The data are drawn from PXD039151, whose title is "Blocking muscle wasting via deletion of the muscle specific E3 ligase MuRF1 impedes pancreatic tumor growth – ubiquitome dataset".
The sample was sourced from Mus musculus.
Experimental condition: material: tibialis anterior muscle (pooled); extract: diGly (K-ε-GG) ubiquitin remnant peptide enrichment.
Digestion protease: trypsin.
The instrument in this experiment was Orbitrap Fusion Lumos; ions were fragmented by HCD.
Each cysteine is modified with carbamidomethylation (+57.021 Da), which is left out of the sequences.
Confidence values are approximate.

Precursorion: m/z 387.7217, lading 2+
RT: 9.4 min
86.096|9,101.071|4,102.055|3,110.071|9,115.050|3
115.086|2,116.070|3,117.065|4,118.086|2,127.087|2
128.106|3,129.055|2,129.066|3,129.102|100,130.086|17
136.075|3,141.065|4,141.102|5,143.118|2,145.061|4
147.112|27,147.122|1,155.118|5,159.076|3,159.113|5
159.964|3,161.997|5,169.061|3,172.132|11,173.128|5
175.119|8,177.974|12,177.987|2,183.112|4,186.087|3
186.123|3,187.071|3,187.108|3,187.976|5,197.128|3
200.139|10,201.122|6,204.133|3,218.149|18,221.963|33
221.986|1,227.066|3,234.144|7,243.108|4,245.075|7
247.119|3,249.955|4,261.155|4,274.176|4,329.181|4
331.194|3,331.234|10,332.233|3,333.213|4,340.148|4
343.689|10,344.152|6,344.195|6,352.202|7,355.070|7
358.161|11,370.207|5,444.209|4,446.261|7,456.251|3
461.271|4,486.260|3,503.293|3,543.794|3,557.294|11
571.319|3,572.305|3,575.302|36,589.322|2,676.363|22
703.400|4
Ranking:
  AKEDLAK, probability 99%
Molecular formula: C33H59N9O12 | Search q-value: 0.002 | Measured neutral mass: 773.429 Da | Order taken from the database: none
Fragment annotation: 147.112 (y1), 218.149 (y2), 331.234 (y3), 446.261 (y4), 575.302 (y5), 703.400 (y6), 352.202 (y6++), 200.139 (b2), 329.181 (b3), 444.209 (b4), 557.294 (b5), 129.102 (y1-H2O), 130.086 (y1-NH3), 201.122 (y2-NH3), 343.689 (y6-NH3++), 183.112 (b2-NH3), 340.148 (internal EDL-H2O), 358.161 (internal EDL), 86.096 (L/I immonium), 102.055 (E immonium)